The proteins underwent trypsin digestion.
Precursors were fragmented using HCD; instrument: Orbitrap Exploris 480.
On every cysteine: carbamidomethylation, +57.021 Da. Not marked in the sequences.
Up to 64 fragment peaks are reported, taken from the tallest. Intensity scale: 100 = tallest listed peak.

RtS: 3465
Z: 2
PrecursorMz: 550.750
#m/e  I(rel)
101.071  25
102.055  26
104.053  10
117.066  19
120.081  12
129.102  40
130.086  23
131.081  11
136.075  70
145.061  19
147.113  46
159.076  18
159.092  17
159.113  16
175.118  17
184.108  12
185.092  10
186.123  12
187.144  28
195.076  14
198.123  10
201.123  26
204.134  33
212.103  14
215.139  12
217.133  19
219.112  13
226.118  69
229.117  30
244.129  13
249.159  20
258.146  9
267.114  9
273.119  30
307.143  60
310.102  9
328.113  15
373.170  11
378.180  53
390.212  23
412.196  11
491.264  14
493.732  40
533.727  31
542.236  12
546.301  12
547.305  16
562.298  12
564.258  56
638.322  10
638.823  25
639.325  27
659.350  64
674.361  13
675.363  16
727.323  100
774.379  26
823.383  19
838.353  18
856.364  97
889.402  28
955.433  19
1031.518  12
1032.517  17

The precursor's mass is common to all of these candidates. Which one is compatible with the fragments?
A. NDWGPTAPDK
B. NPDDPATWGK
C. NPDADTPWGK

Option: B; peptide: NPDDPATWGK.

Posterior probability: 90%
Could also be: GSVEYWACK with an M+1 precursor, 5%
Annotated peaks, assuming the first: 147.11 y(1), 204.13 y(2), 390.21 y(3), 491.26 y(4), 562.30 y(5), 659.35 y(6), 774.38 y(7), 889.40 y(8), 493.73 y(9)^2+, 212.10 b(2), 129.10 y(1)-H2O, 130.09 y(1)-NH3, 186.12 y(2)-H2O, 195.08 b(2)-NH3, 310.10 b(3)-NH3, 184.11 a(2), 542.24 parent-NH3^2+, 328.11 int(PDD), 159.09 imm. W